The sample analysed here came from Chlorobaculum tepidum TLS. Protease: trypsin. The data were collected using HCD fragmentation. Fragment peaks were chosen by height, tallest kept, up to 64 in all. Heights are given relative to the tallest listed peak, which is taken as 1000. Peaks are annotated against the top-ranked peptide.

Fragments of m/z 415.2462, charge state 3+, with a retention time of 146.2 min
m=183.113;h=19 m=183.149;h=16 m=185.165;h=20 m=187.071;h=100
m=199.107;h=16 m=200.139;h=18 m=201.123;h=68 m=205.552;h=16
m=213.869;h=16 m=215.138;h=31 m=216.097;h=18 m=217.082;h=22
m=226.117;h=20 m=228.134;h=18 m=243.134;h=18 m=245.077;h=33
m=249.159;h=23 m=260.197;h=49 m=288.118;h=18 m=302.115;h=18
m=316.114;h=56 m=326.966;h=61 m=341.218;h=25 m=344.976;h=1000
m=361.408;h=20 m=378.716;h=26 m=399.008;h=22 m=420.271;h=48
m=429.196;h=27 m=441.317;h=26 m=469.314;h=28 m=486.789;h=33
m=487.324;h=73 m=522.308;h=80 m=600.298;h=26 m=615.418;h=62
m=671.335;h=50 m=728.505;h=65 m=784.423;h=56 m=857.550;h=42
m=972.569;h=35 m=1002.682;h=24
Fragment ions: 260.197 y2 +LK, 487.324 y4 +NL, 615.418 y5 +K, 728.505 y6 +L, 857.550 y7 +E, 972.569 y8 +D, 486.789 y8^2, 522.308 y9^2 +A, 201.123 b2 +TV, 469.314 y4-H2O, 420.271 y7-H2O^2, 183.113 b2-H2O, 316.114 internal ADE, 341.218 internal NLL, 429.196 internal ADEL
Suggested sequence: TVADELKNLLK
Posterior probability: 99%
Precursor mass error: -1.3 ppm
Explained intensity: 29%
Bond coverage: 7 of 10
Taxon: Chlorobaculum tepidum
Stretches of unproven order: T1-V2, N8-L9, L10-K11